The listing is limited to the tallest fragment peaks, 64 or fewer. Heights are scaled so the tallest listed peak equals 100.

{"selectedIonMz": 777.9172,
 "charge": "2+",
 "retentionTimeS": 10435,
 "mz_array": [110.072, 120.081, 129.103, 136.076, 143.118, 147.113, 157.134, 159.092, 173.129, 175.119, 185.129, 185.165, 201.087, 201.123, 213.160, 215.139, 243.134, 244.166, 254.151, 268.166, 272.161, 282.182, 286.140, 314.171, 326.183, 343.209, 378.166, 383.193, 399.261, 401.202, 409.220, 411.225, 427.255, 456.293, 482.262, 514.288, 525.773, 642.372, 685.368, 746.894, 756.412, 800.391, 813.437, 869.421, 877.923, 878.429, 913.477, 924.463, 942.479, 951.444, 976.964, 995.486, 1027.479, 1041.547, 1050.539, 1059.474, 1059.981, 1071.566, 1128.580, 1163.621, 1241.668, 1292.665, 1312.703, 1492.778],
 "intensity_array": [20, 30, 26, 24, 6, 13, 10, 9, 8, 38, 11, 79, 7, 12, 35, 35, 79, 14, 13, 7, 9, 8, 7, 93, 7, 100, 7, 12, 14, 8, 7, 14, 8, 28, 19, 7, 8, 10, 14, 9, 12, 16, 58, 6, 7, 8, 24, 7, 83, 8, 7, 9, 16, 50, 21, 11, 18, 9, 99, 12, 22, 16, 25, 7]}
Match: LEALSVEGNWLPAR (confidence 99%)
Mods: none
Elemental formula: C70H111N19O21
Monoisotopic mass: 1553.8202 Da
Cleavages seen: 11 of 13
Protein: Protein MBD-R2 (MBD-R2, Q9VGA4)
Neutral mass: 1553.820 Da
Order taken from the database: L1-E2, P12-A13
Matched peaks: 157.134 is int AL-CO, 159.092 is immonium W, 173.129 is int LS-CO, 175.119 is y1, 185.129 is int AL, 201.087 is int EA, 201.123 is int LS, 215.139 is a2, 243.134 is b2, 254.151 is int ALS-H2O, 272.161 is int ALS, 282.182 is int LPA, 286.140 is int VEG, 314.171 is b3, 326.183 is y3-NH3, 343.209 is y3, 399.261 is a4, 401.202 is int EALS, 427.255 is b4, 456.293 is y4, 514.288 is b5, 642.372 is y5, 756.412 is y6, 813.437 is y7, 924.463 is y8-H2O, 942.479 is y8, 1041.547 is y9, 1128.580 is y10, 1241.668 is y11, 1312.703 is y12

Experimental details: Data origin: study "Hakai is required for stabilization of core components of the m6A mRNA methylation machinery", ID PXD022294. The sample comes from Drosophila melanogaster. Sample details: strain: S2R+; material: cells; genotype: control knockdown (lacZ dsRNA). Digested with trypsin. Run on Q Exactive Plus, fragmented with HCD.